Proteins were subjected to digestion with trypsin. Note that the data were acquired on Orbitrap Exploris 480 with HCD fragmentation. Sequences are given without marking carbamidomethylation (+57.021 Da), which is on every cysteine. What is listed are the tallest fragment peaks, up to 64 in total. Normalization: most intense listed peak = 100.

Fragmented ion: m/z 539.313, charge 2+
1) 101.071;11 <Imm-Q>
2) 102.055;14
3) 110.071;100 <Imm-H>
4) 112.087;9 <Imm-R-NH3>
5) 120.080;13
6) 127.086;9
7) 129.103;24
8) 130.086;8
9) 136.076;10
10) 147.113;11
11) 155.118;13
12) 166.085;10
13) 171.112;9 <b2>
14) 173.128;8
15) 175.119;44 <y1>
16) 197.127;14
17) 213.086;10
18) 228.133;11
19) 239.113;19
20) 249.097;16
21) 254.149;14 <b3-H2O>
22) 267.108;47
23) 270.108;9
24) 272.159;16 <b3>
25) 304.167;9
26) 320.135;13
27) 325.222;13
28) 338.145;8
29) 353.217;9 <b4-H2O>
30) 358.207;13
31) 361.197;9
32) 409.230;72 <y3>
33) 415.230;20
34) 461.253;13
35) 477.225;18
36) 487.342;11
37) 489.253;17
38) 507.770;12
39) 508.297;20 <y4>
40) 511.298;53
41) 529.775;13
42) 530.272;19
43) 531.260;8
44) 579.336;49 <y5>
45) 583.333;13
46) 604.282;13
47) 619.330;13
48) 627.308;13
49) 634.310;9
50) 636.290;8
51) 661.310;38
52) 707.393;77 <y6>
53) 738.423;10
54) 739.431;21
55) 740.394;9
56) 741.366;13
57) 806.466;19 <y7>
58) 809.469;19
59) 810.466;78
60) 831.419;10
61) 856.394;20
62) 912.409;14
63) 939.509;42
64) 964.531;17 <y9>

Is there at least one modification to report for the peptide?
No, there is none to report.

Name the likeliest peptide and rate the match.
- IGTVQAVPHR (very strong, 99%)

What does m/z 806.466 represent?
The signal at m/z 806.466 is annotated y7: the last 7 residues (VQAVPHR), charge 1+.

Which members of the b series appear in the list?
b2 and b3.

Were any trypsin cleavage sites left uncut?
Zero.

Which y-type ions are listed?
y1, y3, y4, y5, y6, y7 and y9.